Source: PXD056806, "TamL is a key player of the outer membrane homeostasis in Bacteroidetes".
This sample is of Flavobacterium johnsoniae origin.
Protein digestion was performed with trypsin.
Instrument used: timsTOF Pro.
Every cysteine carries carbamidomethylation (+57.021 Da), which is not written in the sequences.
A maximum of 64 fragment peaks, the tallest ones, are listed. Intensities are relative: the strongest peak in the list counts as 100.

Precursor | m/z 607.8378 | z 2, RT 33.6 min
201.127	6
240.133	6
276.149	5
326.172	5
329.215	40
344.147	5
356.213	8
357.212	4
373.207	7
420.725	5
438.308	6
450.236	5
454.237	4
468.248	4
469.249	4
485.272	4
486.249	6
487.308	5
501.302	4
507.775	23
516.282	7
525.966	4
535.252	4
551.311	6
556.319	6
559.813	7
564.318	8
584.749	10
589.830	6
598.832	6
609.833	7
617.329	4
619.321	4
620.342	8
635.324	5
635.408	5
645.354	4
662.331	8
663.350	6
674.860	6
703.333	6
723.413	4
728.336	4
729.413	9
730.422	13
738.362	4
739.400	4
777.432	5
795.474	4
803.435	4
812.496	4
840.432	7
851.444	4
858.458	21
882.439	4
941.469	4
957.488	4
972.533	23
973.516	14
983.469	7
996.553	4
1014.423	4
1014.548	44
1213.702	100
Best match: SIGVEN[Deamidated]LKPEK, good, 95%
Chemical formula: C53H91N13O19
Error: +4.6 ppm
Explained intensity: 33%
Cleavages seen: 6 of 10
Neutral mass: 1213.661 Da
Residues whose order the peaks leave open: G3-V4, N6-L7, P9-K11
Annotation:
373.207: y3
501.302: y4
729.413: y6
858.458: y7
1014.548: y9
507.775: y9++
564.318: y10++
357.212: b4
486.249: b5
420.725: y7-H2O++
240.133: b3-H2O
468.248: b5-H2O
329.215: a4
598.832: p-H2O++
344.147: int. VEN[Deamidated]